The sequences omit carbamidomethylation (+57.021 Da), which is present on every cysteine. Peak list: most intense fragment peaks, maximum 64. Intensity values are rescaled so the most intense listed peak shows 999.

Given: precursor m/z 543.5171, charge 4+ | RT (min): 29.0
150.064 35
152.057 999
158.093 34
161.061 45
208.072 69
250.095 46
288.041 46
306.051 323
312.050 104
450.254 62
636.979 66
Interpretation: AKNAQEAHECIRPTDM(ox)RK [about even, 60%]
Neutral mass: 2170.039 Da
Interpreted peaks: 450.254 y3+

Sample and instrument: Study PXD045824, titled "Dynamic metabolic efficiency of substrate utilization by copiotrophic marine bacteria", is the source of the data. Organisms in this study: Alteromonas macleodii and Ruegeria pomeroyi DSS-3. Sample details: strain: DSS-3; material: cells; medium: glucose + acetate. Enzyme: trypsin. The measurements were made on Orbitrap Fusion.